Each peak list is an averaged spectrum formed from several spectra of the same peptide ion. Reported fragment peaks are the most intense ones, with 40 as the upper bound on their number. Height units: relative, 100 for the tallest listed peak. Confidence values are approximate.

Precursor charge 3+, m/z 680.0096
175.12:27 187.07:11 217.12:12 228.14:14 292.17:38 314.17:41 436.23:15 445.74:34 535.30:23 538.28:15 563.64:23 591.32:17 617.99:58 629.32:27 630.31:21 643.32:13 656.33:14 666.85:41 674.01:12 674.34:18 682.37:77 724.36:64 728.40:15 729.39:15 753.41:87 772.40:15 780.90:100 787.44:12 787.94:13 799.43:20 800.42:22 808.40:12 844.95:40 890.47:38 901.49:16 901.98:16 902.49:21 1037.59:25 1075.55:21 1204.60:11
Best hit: ADYKIDKEGQHAFVNFR (99%)
Modified residues: none; Chemical formula: C92H136N26O27; Monoisotopic mass: 2037.0068 Da; Bond coverage: 14 of 16; Species: Escherichia coli; Order not fixed by the main ion series: G9-Q10, N15-F16
Annotated peaks:
175.12 27 y1
187.07 11 b2
217.12 12 n/a
228.14 14 n/a
292.17 38 internal YK
314.17 41 n/a
436.23 15 y3
445.74 34 y7++
535.30 23 y4
538.28 15 y9++
563.64 23 y14+++
591.32 17 b5
617.99 58 y15+++
629.32 27 n/a
630.31 21 n/a
643.32 13 b11++
656.33 14 y16+++
666.85 41 y11++
674.01 12 p-H2O+++
674.34 18 p-NH3+++
682.37 77 y5
724.36 64 y12++
728.40 15 n/a
729.39 15 n/a
753.41 87 y6
772.40 15 n/a
780.90 100 y13++
787.44 12 n/a
787.94 13 n/a
799.43 20 n/a
800.42 22 n/a
808.40 12 n/a
844.95 40 y14++
890.47 38 y7
901.49 16 n/a
901.98 16 n/a
902.49 21 n/a
1037.59 25 n/a
1075.55 21 y9
1204.60 11 y10

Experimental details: The sample analysed here came from Escherichia coli. Fragmentation type: HCD.